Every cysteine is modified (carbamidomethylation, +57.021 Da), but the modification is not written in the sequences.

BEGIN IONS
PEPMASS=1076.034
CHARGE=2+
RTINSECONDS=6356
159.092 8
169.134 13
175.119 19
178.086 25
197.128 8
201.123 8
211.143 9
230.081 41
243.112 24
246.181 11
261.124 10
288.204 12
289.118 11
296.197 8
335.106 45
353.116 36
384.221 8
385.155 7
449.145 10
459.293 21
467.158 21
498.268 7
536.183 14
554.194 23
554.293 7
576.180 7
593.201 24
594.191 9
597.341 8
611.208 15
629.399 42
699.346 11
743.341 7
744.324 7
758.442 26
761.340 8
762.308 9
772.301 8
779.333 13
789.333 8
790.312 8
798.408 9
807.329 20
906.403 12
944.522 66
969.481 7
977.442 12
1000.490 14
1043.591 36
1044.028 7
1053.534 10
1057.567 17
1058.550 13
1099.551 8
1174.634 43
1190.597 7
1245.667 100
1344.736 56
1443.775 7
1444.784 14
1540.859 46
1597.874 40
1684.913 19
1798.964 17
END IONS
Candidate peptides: {"(+42.01)-YM(+15.99)NSGPVVAMVWEGLNVVK": 0.55, "anything else": 0.45}
Annotated peaks:
m/z 246.181: y2+
m/z 459.293: y4+
m/z 629.399: y6+
m/z 758.442: y7+
m/z 944.522: y8+
m/z 1043.591: y9+
m/z 1174.634: y10+
m/z 1245.667: y11+
m/z 1344.736: y12+
m/z 1540.859: y14+
m/z 1597.874: y15+
m/z 1684.913: y16+
m/z 1798.964: y17+
m/z 353.116: b2+
m/z 467.158: b3+
m/z 554.194: b4+
m/z 611.208: b5+
m/z 807.329: b7+
m/z 906.403: b8+
m/z 977.442: b9+
m/z 289.118: b2-CH4SO+
m/z 335.106: b2-H2O+
m/z 449.145: b3-H2O+
m/z 536.183: b4-H2O+
m/z 593.201: b5-H2O+
m/z 594.191: b5-NH3+
m/z 743.341: b7-CH4SO+
m/z 790.312: b7-NH3+
m/z 178.086: a1+
m/z 169.134: internal PV-CO
m/z 197.128: internal PV
m/z 296.197: internal PVV
m/z 597.341: internal PVVAMV
m/z 159.092: imm W

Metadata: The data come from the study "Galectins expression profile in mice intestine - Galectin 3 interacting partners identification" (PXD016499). The material is from Mus musculus. Protease: trypsin. Fragmentation used: HCD.